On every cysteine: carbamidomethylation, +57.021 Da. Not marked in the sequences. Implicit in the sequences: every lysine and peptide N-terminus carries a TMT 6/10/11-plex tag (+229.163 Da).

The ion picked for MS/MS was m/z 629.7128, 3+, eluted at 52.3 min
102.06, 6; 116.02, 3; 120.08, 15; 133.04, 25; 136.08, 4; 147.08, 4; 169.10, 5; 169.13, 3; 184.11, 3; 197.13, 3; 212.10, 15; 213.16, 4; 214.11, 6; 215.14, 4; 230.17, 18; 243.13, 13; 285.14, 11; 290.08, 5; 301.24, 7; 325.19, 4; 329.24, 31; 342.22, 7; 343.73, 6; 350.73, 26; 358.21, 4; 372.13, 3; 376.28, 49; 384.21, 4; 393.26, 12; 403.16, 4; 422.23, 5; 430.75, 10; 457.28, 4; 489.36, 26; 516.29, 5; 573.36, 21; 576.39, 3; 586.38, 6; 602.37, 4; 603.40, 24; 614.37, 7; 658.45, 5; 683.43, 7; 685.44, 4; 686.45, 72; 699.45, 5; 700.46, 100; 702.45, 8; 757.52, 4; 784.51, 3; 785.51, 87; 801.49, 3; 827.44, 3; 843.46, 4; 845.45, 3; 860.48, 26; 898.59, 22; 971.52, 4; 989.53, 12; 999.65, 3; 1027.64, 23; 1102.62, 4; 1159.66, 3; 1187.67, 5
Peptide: VPFLVLECPNLK, very high, 99%
Modifications: only the fixed ones; Molecular formula: C83[13C]8H149N17[15N]2O21S; Calculated monoisotopic mass: 1886.1105 Da; Error: +3.2 ppm; Share of listed intensity explained: 84%; Backbone bonds with an ion: 10 of 11; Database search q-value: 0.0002; Species: Rattus norvegicus; Observed mass: 1886.117 Da
Peak identities: 102.06 imm(E), 120.08 imm(F), 133.04 imm(C(cam)), 184.11 internal PN-CO, 212.10 internal PN, 213.16 internal LV, 215.14 internal LE-CO, 230.17 cleaved tag, 243.13 internal LE, 290.08 internal EC, 301.24 a1, 325.19 internal PNL, 329.24 b1, 342.22 y4-NH3++, 350.73 y4++, 358.21 internal PFL, 372.13 internal CPN, 376.28 y1, 403.16 internal LEC, 422.23 y5-NH3++, 430.75 y5++, 457.28 internal PFLV, 489.36 y2, 573.36 b3, 586.38 y3-NH3, 603.40 y3, 658.45 a4, 683.43 y4-NH3, 686.45 b4, 700.46 y4, 757.52 a5, 785.51 b5, 843.46 y5-NH3, 860.48 y5, 971.52 y6-H2O, 989.53 y6, 999.65 a7, 1027.64 b7, 1102.62 y7, 1187.67 b8

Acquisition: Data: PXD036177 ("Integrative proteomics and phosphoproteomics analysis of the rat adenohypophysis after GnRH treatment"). The biological material was derived from Rattus norvegicus. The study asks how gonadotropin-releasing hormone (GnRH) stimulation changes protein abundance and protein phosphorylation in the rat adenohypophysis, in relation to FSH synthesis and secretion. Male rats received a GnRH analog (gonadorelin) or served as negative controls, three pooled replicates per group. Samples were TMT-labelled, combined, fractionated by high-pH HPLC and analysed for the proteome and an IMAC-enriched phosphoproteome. Sample details: material: adenohypophysis; multiplexed conditions: negative control and GnRH (gonadorelin) treated. Enzyme used for proteolysis: trypsin. Acquisition details: instrument Q Exactive HF, fragmentation HCD.